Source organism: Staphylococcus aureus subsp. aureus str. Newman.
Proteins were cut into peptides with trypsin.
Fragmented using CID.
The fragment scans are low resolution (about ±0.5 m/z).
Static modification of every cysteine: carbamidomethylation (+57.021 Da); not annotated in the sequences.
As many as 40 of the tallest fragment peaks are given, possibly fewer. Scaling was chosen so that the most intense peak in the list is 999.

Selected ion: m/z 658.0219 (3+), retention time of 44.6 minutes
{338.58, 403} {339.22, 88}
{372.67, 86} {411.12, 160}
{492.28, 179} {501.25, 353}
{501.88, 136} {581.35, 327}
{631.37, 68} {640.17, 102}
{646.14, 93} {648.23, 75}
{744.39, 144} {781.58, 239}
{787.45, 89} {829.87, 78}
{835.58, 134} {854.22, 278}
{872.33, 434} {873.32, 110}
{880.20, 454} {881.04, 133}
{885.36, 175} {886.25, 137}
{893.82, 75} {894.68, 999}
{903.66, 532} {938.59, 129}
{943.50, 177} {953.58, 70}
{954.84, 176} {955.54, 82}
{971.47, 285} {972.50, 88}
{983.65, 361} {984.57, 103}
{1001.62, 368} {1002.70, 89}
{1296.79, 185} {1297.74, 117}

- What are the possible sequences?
  R(+10.01)VGGSNYQVPVEVR(+10.01)PER(+10.01) (prob. 0.99)

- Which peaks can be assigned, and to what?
  894.68 is b16(2+), 903.66 is y16(2+), 872.33 is b8, 338.58 is y5(2+), 1001.62 is y8, 501.25 is y8(2+), 581.35 is b6, 971.47 is b9, 854.22 is y15(2+), 781.58 is b14(2+), 1296.79 is b12, 492.28 is y8-H2O(2+), 411.12 is y3, 744.39 is b7, 1297.74 is b12 iso1, 873.32 is b8 iso1, 787.45 is y6-H2O, 1002.70 is y8 iso1, 972.50 is b9 iso1, 372.67 is b7(2+), 829.87 is b15(2+), 953.58 is b9-H2O

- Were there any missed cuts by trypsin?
  There are none.

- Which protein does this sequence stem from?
  Small ribosomal subunit protein uS7 (rpsG, A6QEJ8), residues 79 to 95.